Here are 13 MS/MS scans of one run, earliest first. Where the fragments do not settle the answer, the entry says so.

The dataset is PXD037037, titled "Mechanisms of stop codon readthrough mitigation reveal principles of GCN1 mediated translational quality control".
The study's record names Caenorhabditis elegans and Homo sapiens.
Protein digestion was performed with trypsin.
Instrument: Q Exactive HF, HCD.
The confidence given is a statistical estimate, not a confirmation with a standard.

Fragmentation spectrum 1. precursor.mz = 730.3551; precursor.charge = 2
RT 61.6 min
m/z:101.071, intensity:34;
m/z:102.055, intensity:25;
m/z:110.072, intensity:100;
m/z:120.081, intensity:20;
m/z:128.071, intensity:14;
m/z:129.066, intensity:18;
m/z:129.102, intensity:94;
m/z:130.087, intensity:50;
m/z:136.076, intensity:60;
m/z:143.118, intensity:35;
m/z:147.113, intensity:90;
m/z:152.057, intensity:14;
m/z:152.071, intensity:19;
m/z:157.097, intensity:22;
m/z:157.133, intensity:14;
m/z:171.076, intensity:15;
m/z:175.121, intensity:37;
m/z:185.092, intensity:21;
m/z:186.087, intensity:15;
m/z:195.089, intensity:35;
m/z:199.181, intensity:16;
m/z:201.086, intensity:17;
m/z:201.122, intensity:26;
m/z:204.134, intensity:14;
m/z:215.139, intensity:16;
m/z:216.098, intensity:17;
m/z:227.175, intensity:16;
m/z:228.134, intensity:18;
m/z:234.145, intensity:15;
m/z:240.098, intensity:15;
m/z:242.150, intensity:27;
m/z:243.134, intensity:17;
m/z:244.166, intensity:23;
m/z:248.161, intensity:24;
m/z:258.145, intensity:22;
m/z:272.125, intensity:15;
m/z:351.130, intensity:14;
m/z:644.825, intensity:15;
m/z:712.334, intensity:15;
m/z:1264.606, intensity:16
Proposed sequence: unassigned

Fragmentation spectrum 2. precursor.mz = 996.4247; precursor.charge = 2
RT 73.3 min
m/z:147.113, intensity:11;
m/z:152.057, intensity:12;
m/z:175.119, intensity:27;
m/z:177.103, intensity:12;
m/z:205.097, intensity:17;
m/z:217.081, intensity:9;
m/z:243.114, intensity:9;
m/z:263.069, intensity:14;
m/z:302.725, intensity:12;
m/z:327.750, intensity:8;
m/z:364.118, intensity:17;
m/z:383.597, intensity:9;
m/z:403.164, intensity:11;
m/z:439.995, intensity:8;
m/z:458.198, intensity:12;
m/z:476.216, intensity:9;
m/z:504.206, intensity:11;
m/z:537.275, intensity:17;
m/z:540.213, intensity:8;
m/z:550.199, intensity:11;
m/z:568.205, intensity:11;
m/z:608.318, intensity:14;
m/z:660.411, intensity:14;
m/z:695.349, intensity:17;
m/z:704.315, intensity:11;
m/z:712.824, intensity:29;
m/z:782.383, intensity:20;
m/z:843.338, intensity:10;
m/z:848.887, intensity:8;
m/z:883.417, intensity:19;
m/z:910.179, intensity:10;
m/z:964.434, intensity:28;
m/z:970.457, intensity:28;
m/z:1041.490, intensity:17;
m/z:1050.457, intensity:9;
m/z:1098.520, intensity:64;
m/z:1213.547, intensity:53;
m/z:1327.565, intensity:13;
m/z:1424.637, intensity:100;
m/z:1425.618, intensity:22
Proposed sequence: GFTDM(ox)PNN(deam)GASTSSAGSFAR
Probability: 98%
Alternatives: none
Fragment ions: 175.12 [y1]; 177.10 [a2]; 205.10 [b2]; 217.08 [int. TD]; 263.07 [int. DM(ox)]; 364.12 [int. TDM(ox)]; 403.16 [b4-H2O]; 504.21 [b5-CH4SO]; 537.28 [y5]; 540.21 [a5]; 550.20 [b5-H2O]; 568.21 [b5]; 608.32 [y6]; 695.35 [y7]; 704.32 [y15-NH3(2+)]; 712.82 [y15(2+)]; 782.38 [y8]; 883.42 [y9]; 970.46 [y10]; 1041.49 [y11]; 1098.52 [y12]; 1213.55 [y13]; 1424.64 [y15]

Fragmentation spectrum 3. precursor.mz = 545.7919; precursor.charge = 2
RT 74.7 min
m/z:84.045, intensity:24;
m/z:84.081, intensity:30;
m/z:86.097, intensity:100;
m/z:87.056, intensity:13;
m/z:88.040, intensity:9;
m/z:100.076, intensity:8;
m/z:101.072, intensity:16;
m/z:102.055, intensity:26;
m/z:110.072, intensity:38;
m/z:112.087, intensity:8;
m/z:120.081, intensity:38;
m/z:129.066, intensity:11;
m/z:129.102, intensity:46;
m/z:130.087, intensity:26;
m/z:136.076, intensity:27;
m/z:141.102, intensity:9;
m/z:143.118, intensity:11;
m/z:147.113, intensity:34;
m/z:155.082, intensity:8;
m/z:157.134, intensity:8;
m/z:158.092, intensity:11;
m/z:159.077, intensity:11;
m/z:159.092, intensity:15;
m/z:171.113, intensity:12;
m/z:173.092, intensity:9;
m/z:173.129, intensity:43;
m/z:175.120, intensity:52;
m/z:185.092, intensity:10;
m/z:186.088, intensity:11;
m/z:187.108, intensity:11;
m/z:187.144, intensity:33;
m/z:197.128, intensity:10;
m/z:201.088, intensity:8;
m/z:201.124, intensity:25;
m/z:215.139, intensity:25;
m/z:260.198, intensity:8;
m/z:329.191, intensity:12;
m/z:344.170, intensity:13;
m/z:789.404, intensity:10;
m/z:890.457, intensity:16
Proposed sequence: SLTGESDLIR
Probability: 50%
Alternatives: something unlisted 50%
Fragment ions: 84.05 [imm E-H2O]; 86.10 [imm L/I]; 88.04 [imm D]; 102.06 [imm E]; 112.09 [imm R-NH3]; 158.09 [y1-NH3]; 173.13 [a2]; 175.12 [y1]; 201.12 [b2]; 789.40 [y7]; 890.46 [y8]

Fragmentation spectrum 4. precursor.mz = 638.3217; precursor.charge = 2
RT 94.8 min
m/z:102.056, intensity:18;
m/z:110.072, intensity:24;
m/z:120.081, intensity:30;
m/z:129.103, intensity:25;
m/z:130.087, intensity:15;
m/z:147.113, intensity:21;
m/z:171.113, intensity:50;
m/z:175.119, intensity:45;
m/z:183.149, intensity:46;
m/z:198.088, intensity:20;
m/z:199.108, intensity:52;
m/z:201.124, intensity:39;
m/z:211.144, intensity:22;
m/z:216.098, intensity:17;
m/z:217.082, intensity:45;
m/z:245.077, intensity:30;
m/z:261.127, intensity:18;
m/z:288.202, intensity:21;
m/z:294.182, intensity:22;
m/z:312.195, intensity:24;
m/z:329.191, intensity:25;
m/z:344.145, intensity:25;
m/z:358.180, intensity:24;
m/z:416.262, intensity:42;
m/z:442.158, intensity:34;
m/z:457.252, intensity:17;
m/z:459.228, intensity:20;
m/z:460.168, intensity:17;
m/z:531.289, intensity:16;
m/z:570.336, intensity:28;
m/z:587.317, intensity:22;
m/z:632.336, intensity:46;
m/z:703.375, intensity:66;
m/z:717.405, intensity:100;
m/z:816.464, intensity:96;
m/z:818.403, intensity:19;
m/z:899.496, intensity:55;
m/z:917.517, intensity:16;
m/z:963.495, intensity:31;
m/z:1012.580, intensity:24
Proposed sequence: DDILADTQDIR selected as M+1
Probability: 75%
Alternatives: something unlisted 25%
Fragment ions: 175.12 [y1]; 288.20 [y2]; 344.15 [b3]; 531.29 [y4]; 632.34 [y5]; 818.40 [y7]

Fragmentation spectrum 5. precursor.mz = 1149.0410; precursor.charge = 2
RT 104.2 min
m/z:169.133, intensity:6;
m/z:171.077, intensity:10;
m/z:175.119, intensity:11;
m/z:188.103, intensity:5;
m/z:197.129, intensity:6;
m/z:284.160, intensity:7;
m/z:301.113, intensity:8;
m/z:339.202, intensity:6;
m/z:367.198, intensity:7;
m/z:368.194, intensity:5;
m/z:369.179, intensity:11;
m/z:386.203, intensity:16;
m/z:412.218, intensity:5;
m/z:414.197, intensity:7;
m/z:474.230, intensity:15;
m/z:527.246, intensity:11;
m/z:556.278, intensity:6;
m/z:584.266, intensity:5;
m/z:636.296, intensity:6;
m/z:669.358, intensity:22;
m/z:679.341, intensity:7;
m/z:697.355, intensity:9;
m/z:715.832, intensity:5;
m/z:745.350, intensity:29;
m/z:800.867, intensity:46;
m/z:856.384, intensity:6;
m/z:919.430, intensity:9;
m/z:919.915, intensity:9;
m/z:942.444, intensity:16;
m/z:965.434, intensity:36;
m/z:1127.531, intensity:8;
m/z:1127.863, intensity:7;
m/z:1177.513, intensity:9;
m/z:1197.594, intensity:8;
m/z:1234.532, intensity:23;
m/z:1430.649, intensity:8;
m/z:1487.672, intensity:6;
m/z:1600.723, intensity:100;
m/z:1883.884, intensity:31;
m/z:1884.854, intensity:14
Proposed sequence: GADGLP(ox)GLP(ox)GPVGPDGYP(ox)GTP(ox)GER
Probability: 75%
Alternatives: something unlisted 25%
Fragment ions: 169.13 [int. PV-CO]; 171.08 [int. P(ox)G]; 175.12 [y1]; 197.13 [int. PV]; 284.16 [int. GLP(ox)]; 301.11 [b4]; 367.20 [int. P(ox)GPV]; 369.18 [int. VGPD]; 386.20 [a5]; 414.20 [b5]; 474.23 [y4]; 527.25 [b6]; 584.27 [b7]; 669.36 [a8]; 679.34 [b8-H2O]; 697.36 [b8]; 715.83 [y14(2+)]; 745.35 [y7]; 800.87 [y16(2+)]; 942.44 [y19(2+)]; 965.43 [y9]; 1177.51 [y11]; 1234.53 [y12]; 1430.65 [y14]; 1487.67 [y15]; 1600.72 [y16]; 1883.88 [y19]

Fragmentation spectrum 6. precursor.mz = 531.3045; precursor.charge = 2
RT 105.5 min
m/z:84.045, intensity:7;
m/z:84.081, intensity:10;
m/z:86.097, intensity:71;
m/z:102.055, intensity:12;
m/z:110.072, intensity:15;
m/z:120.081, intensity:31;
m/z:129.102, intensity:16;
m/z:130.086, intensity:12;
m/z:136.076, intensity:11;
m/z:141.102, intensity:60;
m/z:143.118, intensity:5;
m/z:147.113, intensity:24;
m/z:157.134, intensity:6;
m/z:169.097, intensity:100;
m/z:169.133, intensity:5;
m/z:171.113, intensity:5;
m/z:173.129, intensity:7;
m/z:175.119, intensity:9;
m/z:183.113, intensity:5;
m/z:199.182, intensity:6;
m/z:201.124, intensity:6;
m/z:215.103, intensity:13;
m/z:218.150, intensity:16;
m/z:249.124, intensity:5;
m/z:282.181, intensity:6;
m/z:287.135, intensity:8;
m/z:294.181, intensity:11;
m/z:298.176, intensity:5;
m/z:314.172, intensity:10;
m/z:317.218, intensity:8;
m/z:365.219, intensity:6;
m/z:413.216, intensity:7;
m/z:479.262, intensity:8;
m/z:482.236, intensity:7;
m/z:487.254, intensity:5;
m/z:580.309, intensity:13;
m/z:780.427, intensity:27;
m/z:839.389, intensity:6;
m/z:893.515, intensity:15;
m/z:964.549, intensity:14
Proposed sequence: PAISLTNAFK
Probability: 99%
Alternatives: none
Fragment ions: 84.08 [imm K-NH3]; 86.10 [imm L/I]; 120.08 [imm F]; 129.10 [y1-H2O]; 130.09 [y1-NH3]; 141.10 [a2]; 147.11 [y1]; 169.10 [b2]; 173.13 [int. IS-CO]; 183.11 [int. IS-H2O]; 201.12 [int. IS]; 282.18 [b3]; 287.14 [int. TNA]; 294.18 [y2]; 365.22 [y3]; 479.26 [y4]; 580.31 [y5]; 780.43 [y7]; 893.52 [y8]; 964.55 [y9]

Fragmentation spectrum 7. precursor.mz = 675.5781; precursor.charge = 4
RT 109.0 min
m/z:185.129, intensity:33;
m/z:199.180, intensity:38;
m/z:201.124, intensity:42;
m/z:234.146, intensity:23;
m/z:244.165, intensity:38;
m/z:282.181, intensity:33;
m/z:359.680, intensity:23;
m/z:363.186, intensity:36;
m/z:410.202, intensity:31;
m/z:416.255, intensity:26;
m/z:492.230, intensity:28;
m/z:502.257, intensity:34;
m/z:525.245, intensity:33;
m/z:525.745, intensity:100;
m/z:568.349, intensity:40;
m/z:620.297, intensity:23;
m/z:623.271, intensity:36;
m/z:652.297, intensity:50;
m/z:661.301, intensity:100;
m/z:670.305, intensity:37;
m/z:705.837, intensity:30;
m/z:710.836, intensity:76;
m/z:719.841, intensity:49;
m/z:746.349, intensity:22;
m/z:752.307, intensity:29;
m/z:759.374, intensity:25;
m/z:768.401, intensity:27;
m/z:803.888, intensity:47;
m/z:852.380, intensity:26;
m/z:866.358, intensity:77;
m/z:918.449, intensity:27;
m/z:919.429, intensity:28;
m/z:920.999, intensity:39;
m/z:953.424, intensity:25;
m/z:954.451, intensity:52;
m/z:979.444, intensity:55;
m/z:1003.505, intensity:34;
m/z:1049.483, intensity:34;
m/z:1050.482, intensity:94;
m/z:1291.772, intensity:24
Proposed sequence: NSLHM(ox)GTIHSGSTVPAILNEMETDK selected as M+1
Probability: 80%
Alternatives: NSLH(ox)MGTIHSGSTVPAILNEMETDK selected as M+1 5%; NSLHMGTIH(ox)SGSTVPAILNEMETDK selected as M+1 5%
Fragment ions (first sequence): 282.18 [int. PAI]; 363.19 [y3]; 492.23 [y4]; 623.27 [y5]; 661.30 [b13-H2O(2+)]; 670.31 [b13(2+)]; 710.84 [b14-H2O(2+)]; 719.84 [b14(2+)]; 752.31 [y6]; 803.89 [b16(2+)]; 866.36 [y7]; 979.44 [y8]

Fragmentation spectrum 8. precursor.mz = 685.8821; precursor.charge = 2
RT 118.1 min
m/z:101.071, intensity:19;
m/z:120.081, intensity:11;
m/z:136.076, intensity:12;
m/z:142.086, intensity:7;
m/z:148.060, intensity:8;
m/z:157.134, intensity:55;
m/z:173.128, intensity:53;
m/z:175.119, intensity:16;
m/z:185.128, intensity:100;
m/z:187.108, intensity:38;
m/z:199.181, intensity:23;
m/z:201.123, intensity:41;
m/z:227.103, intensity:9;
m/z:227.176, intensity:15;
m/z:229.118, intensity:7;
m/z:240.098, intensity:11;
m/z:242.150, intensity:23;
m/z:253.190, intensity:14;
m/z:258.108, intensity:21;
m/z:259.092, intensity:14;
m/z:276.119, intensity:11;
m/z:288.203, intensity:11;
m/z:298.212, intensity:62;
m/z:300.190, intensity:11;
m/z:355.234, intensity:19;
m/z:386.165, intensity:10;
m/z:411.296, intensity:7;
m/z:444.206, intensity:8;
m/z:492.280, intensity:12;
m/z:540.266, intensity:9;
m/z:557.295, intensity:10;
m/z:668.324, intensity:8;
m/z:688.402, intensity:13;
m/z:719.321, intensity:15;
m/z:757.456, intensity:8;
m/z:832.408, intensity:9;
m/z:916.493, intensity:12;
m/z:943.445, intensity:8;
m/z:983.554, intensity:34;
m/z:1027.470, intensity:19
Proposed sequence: ALLLQLK(cm)EQQE
Probability: 75%
Alternatives: something unlisted 25%
Fragment ions: 101.07 [imm Q]; 148.06 [y1]; 157.13 [a2]; 185.13 [b2]; 199.18 [int. LL-CO]; 227.18 [int. LL]; 242.15 [int. LQ]; 258.11 [y2-H2O]; 259.09 [y2-NH3]; 276.12 [y2]; 298.21 [b3]; 300.19 [int. LK(cm)]; 355.23 [int. LLQ]; 386.17 [y3-H2O]; 411.30 [b4]; 444.21 [int. K(cm)EQ]; 557.30 [int. QLK(cm)E]; 719.32 [y5]; 832.41 [y6]; 943.45 [y7-NH3]

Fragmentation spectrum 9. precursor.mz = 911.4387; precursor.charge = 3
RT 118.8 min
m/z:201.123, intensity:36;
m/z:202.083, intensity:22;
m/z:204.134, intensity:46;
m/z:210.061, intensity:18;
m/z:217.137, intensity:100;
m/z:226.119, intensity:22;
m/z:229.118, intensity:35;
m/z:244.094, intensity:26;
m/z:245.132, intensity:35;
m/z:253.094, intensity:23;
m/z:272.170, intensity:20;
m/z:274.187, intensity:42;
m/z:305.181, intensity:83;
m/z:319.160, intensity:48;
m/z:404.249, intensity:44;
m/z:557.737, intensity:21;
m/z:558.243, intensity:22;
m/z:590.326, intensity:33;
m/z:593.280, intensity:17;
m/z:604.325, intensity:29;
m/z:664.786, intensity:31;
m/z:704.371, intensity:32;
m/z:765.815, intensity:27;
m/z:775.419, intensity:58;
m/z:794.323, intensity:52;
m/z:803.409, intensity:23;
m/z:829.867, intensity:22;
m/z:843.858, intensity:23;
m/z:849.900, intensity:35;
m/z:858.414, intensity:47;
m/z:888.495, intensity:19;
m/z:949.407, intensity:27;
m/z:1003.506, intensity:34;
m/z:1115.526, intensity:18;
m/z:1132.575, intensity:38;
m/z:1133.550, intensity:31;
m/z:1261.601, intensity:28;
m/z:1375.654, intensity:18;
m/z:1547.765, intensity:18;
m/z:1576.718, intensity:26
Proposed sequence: VFIDDFRM(ox)LSNNEEDIANWVGTK selected as M+3
Probability: 98%
Alternatives: none
Fragment ions: 305.18 [y3]; 404.25 [y4]; 590.33 [y5]; 704.37 [y6]; 775.42 [y7]; 888.50 [y8]; 1003.51 [y9]; 1115.53 [y10-NH3]; 1132.58 [y10]; 1261.60 [y11]; 1375.65 [y12]; 1576.72 [y14]

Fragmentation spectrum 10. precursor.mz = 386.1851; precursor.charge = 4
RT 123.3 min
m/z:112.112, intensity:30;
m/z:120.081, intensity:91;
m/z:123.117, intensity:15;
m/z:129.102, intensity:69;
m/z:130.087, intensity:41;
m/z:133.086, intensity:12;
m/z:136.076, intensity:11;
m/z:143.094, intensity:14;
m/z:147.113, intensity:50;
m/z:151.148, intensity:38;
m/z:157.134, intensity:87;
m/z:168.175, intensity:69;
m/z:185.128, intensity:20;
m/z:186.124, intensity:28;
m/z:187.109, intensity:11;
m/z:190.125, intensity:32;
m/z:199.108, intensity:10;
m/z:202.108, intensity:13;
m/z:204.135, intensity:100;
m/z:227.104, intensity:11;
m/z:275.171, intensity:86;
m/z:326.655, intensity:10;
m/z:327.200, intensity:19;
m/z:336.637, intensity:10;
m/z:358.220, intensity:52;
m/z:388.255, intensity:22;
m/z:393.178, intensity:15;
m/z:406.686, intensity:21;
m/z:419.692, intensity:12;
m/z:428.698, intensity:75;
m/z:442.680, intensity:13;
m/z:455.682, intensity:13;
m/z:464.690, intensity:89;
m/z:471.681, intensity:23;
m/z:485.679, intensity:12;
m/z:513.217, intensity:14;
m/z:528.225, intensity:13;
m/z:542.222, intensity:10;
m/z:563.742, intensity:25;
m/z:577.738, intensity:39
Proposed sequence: AIFDNITDPELAGK and a calcium ion in place of two protons (+37.947 Da), position not fixed by the fragments
Probability: 40%
Alternatives: something unlisted 60%
Fragment ions: 120.08 [imm F]; 129.10 [y1-H2O]; 130.09 [y1-NH3]; 147.11 [y1]; 157.13 [a2]; 185.13 [b2]; 186.12 [y2-H2O]; 187.11 [y2-NH3]; 204.14 [y2]; 275.17 [y3]; 388.26 [y4]

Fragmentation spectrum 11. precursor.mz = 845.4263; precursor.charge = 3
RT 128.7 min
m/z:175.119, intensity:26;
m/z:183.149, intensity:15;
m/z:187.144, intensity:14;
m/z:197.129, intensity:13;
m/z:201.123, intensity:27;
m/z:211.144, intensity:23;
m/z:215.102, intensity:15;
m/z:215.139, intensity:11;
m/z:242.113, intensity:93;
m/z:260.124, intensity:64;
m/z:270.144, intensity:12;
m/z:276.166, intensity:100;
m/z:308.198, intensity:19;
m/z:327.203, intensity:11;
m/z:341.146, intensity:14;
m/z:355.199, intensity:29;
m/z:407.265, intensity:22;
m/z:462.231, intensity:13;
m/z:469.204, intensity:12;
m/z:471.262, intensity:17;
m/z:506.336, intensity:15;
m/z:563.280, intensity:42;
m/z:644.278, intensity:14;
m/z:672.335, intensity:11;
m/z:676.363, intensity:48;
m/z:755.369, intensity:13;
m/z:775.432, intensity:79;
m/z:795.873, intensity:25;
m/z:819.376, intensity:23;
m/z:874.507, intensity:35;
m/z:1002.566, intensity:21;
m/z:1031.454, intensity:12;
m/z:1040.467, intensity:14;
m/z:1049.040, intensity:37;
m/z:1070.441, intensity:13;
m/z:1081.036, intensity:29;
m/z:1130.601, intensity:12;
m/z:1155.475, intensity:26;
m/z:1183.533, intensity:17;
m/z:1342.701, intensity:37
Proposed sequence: SATLPPLYSNM(ox)PDQQVVITADTR selected as M+1
Probability: 75%
Alternatives: SATLP(ox)PLYSNMPDQQVVITADTR selected as M+1 10%; SATLPP(ox)LYSNMPDQQVVITADTR selected as M+1 10%
Fragment ions (first sequence): 175.12 [y1]; 183.15 [int. LP-CO]; 187.14 [int. TL-CO]; 197.13 [int. TL-H2O]; 211.14 [int. LP]; 215.14 [int. TL]; 242.11 [b3-H2O]; 260.12 [b3]; 276.17 [y2]; 308.20 [int. LPP]; 327.20 [int. QVV]; 341.15 [int. PDQ]; 355.20 [b4-H2O]; 462.23 [y4]; 469.20 [int. PDQQ]; 471.26 [int. PPLY]; 563.28 [y5]; 672.34 [int. PPLYSN]; 676.36 [y6]; 775.43 [y7]; 874.51 [y8]; 1002.57 [y9]; 1049.04 [y19-CH4SO(2+)]; 1081.04 [y19(2+)]; 1342.70 [y12]

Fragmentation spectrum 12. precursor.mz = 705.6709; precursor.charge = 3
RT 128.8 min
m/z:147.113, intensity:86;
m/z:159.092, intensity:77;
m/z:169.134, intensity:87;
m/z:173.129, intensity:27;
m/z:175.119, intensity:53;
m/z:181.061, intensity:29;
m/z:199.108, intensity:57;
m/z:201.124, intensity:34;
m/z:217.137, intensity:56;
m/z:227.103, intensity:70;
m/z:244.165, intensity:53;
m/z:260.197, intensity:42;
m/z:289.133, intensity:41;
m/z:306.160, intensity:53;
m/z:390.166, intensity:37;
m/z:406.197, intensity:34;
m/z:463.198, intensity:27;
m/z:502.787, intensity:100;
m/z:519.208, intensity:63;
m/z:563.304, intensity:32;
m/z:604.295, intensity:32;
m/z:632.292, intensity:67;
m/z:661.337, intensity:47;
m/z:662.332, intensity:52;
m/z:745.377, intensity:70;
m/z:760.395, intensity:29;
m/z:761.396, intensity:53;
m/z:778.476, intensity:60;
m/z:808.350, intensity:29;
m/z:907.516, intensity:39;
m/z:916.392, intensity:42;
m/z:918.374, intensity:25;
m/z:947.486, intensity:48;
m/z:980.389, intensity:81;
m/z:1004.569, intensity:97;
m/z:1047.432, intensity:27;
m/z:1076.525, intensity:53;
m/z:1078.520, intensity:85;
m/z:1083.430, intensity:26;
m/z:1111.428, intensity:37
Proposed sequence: NM(ox)DRQFN(deam)GMPEYELLIK
Probability: 85%
Alternatives: something unlisted 15%
Fragment ions: 147.11 [y1]; 260.20 [y2]; 390.17 [int. PEY]; 406.20 [int. YEL]; 502.79 [y8(2+)]; 519.21 [int. PEYE]; 632.29 [int. PEYEL]; 745.38 [int. PEYELL]; 778.48 [y6]; 808.35 [b6]; 907.52 [y7]; 916.39 [b8-CH4SO]; 980.39 [b8]; 1004.57 [y8]; 1047.43 [b9-CH4SO]; 1083.43 [a9]; 1111.43 [b9]

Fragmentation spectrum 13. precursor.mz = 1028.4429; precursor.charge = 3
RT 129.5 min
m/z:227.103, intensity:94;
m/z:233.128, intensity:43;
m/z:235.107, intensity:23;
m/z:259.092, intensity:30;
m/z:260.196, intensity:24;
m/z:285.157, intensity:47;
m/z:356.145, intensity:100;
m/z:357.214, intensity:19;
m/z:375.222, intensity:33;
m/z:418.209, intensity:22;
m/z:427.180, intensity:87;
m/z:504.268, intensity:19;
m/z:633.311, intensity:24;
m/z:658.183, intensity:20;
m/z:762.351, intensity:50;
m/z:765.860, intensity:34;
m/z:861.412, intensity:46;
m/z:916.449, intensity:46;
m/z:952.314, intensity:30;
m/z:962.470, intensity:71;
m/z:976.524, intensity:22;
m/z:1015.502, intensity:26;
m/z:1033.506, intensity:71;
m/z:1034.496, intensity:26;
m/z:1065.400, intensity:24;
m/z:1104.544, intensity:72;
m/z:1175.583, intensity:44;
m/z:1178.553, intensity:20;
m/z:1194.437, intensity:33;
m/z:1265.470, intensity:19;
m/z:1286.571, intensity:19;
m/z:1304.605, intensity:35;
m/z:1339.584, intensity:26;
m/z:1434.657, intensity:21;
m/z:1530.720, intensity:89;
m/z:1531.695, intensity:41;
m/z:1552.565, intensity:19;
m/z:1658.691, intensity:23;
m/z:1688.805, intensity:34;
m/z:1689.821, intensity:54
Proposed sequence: YAEDGGDDELEASEAPEEAAATVEEEEVK selected as M+1
Probability: 99%
Alternatives: none
Fragment ions: 227.10 [int. PE]; 235.11 [b2]; 259.09 [int. EE]; 356.15 [int. PEE]; 357.21 [y3-H2O]; 375.22 [y3]; 427.18 [int. EAPE]; 504.27 [y4]; 633.31 [y5]; 762.35 [y6]; 765.86 [y14(2+)]; 861.41 [y7]; 952.31 [b9]; 962.47 [y8]; 1015.50 [y9-H2O]; 1033.51 [y9]; 1065.40 [b10]; 1104.54 [y10]; 1175.58 [y11]; 1194.44 [b11]; 1265.47 [b12]; 1304.61 [y12]; 1530.72 [y14]; 1552.57 [b15]